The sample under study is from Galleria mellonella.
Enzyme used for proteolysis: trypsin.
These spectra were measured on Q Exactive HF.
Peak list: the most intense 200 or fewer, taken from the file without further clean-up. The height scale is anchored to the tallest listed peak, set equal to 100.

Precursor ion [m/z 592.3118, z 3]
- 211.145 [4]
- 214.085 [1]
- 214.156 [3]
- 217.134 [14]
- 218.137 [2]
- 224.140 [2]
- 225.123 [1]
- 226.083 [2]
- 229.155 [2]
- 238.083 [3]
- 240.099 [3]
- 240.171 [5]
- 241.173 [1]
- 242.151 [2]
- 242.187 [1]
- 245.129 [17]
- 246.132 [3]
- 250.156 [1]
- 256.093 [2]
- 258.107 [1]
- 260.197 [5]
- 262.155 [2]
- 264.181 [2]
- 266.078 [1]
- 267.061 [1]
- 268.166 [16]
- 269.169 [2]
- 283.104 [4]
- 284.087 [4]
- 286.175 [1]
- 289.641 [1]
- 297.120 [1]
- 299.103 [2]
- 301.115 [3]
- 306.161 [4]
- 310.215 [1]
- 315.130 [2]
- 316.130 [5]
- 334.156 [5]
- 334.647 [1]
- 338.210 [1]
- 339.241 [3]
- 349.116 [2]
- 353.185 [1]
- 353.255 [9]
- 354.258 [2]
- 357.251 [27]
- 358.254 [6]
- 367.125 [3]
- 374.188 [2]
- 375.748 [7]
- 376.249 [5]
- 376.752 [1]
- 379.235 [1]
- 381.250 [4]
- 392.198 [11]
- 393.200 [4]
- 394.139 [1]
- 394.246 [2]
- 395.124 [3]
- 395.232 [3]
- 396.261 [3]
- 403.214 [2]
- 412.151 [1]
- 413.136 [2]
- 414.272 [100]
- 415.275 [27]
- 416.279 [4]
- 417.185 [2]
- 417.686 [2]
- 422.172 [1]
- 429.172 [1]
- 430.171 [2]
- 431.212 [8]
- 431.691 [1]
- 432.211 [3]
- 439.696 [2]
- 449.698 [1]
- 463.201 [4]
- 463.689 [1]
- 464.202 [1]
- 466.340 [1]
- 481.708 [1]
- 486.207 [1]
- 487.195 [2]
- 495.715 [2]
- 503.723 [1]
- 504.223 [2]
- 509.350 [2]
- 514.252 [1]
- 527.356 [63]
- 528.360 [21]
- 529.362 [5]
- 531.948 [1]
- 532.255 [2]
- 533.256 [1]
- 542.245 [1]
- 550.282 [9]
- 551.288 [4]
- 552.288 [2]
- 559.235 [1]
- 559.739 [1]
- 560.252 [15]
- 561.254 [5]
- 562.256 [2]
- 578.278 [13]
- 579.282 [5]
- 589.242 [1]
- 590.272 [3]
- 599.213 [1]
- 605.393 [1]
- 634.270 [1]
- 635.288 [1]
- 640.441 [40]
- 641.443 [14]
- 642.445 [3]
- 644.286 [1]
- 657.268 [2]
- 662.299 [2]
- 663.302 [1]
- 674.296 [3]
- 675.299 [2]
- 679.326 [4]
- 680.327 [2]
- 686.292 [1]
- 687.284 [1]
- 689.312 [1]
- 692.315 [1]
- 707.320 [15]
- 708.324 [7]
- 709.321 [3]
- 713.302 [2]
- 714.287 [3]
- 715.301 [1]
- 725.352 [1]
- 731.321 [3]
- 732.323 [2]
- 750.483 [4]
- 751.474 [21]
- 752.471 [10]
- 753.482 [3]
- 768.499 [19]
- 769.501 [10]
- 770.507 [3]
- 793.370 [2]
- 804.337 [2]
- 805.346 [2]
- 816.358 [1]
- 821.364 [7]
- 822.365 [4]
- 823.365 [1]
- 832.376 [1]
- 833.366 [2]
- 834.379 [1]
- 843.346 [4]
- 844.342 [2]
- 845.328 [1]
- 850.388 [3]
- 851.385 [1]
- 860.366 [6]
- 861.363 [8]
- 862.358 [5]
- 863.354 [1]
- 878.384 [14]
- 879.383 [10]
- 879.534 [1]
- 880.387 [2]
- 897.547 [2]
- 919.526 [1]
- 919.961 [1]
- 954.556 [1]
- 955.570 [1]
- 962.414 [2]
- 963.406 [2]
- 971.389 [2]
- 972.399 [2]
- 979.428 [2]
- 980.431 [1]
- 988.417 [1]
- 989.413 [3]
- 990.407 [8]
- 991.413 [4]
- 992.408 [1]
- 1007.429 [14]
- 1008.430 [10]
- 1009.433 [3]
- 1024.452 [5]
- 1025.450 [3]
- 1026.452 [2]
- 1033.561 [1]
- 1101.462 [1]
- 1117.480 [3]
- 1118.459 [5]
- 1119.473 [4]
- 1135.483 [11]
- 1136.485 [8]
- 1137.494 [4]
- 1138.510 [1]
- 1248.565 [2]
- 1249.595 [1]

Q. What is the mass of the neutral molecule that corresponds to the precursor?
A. 1773.914 Da, where the mass equals 3 times (m/z − 1.00728).

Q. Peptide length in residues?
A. It has 15 residues.

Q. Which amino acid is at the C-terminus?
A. K (lysine).

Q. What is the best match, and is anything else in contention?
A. FPFWENGEQLIGPLK (firm)

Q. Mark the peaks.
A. y2+ 260.197 | y3+ 357.251 | y4+ 414.272 | y5+ 527.356 | y5++ 264.181 | y6+ 640.441 | y7+ 768.499 | y8+ 897.547 | y9+ 954.556 | b2+ 245.129 | b3+ 392.198 | b4+ 578.278 | b5+ 707.320 | b6+ 821.364 | b7+ 878.384 | b8+ 1007.429 | b9+ 1135.483 | b10+ 1248.565 | y2-H2O+ 242.187 | y3-H2O+ 339.241 | y4-H2O+ 396.261 | y7-NH3+ 751.474 | y8-H2O+ 879.534 | b3-H2O+ 374.188 | b5-H2O+ 689.312 | b6-NH3+ 804.337 | b7-H2O+ 860.366 | b7-NH3+ 861.363 | b8-H2O+ 989.413 | b8-NH3+ 990.407 | b9-H2O+ 1117.480 | b9-NH3+ 1118.459 | a2+ 217.134 | a4+ 550.282 | a5+ 679.326 | a6+ 793.370 | a7+ 850.388 | a8+ 979.428 | int PL 211.145 | int QL-CO 214.156 | int EQ-H2O 240.099 | int QL 242.151 | int EQ 258.107 | int IGP 268.166 | int ENG-H2O 283.104 | int GEQ-H2O 297.120 | int ENG 301.115 | int FW-CO 306.161 | int GEQ 315.130 | int WE 316.130 | int FW 334.156 | int LIGP 381.250 | int NGEQ 429.172 | int WEN 430.171 | int PFW 431.212 | int FWE 463.201 | int WENG 487.195 | int PFWE 560.252 | int PFWEN 674.296 | int PFWENG 731.321 | a2+ iso1 218.137 | b2+ iso1 246.132 | int IGP iso1 269.169 | y3+ iso1 358.254 | b3+ iso1 393.200 | y4+ iso1 415.275 | y4+ iso2 416.279 | int PFW iso1 432.211 | int FWE iso1 464.202 | y5+ iso1 528.360 | y5+ iso2 529.362 | a4+ iso1 551.288 | a4+ iso2 552.288 | int PFWE iso1 561.254 | int PFWE iso2 562.256 | b4+ iso1 579.282 | y6+ iso1 641.443 | y6+ iso2 642.445 | int PFWEN iso1 675.299 | a5+ iso1 680.327 | b5+ iso1 708.324 | b5+ iso2 709.321 | int PFWENG iso1 732.323 | y7-NH3+ iso1 752.471 | y7-NH3+ iso2 753.482 | y7+ iso1 769.501 | y7+ iso2 770.507 | b6-NH3+ iso1 805.346 | b6+ iso1 822.365 | b6+ iso2 823.365 | a7+ iso1 851.385 | b7-NH3+ iso1 862.358 | b7+ iso1 879.383 | b7+ iso2 880.387 | a8+ iso1 980.431 | b8-NH3+ iso1 991.413 | b8-NH3+ iso2 992.408 | b8+ iso1 1008.430 | b8+ iso2 1009.433 | b9+ iso1 1136.485 | b9+ iso2 1137.494

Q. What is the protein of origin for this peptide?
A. Arylphorin (LOC113516268, Q24995), residues 245 to 259.